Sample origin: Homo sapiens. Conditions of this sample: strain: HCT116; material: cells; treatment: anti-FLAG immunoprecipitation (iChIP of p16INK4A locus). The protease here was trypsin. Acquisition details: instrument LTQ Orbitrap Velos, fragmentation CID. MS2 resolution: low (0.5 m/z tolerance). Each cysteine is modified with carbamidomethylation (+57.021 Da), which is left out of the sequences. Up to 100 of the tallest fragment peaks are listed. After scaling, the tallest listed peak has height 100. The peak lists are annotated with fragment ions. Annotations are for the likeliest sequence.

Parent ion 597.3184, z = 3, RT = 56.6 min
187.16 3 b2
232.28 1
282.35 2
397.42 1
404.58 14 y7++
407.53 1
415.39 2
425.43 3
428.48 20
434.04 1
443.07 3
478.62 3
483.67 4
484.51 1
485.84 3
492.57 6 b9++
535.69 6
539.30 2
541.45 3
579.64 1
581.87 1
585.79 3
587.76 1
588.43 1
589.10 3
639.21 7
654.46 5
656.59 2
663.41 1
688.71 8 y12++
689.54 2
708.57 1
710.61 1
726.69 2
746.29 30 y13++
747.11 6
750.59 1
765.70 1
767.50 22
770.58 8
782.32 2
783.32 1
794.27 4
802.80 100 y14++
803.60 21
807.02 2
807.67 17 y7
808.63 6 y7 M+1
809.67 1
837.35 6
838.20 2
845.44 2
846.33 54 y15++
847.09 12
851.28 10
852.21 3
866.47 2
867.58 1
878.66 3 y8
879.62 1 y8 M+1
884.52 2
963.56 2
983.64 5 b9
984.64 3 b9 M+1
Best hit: VSLDVNHFAPDELTVK[Label:13C(6)], 99%
Formula: C74[13C]6H126N20O26 | Calculated mass: 1788.9353 Da | Matched intensity: 56% | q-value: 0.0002 | From protein: Heat shock protein beta-1 (HSPB1, P04792) | Measured neutral mass: 1788.933 Da | Order not fixed by the main ion series: V5-F8, P10-K16